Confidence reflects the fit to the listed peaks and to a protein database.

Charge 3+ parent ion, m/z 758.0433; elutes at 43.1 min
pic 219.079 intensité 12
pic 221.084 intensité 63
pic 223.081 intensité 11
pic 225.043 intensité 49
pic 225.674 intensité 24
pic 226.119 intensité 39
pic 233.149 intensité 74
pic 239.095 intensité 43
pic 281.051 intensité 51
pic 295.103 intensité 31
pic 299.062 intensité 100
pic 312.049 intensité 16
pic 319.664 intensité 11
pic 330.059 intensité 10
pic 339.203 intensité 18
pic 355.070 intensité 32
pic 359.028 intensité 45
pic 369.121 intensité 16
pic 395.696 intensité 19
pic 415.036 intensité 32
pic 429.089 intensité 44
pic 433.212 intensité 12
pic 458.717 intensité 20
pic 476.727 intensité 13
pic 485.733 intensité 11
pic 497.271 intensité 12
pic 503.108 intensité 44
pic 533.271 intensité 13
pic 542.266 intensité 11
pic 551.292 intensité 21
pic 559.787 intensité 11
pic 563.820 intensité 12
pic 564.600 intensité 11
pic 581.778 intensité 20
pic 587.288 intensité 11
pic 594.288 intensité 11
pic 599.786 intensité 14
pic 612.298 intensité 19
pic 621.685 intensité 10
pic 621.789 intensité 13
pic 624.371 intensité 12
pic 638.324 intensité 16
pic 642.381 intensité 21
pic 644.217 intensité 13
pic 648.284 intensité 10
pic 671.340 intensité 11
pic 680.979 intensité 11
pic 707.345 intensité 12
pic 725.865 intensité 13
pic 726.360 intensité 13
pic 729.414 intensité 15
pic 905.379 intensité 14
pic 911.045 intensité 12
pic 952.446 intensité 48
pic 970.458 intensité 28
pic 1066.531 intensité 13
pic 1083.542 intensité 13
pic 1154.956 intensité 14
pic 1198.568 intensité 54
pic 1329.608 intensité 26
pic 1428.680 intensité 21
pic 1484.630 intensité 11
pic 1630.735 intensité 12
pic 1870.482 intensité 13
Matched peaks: 233.149 = y2 | 319.664 = b6++ | 339.203 = int PQL | 433.212 = b9-H2O++ | 476.727 = b10-H2O++ | 485.733 = b10++ | 533.271 = b11-H2O++ | 551.292 = b5 | 599.786 = b12++ | 624.371 = y6-H2O | 638.324 = b6 | 642.381 = y6 | 707.345 = b7-H2O | 729.414 = y7 | 952.446 = b10-H2O | 970.458 = b10 | 1083.542 = b11 | 1198.568 = b12 | 1329.608 = b13 | 1428.680 = b14 | 1630.735 = b16
Peptide candidates:
1. HLSNVSSTGSIDMVDSPQLATL (90%)
Mods: none
Molecular formula: C95H158N26O36S
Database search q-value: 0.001
Source protein: Microtubule-associated protein tau (MAPT, P10636)
Protein's organism: Homo sapiens
Order not shown by the fragments: H1-V5, S7-S10, P17-A20, T21-L22

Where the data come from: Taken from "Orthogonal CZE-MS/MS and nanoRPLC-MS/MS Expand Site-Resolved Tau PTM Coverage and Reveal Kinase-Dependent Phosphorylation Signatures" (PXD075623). Organism(s): Homo sapiens. Recorded for this sample: material: recombinant tau protein; treatment: GSK3β in vitro phosphorylation; tau isoform: 2N4R. The proteins underwent trypsin digestion. Data were collected with HCD fragmentation on Orbitrap Exploris 480.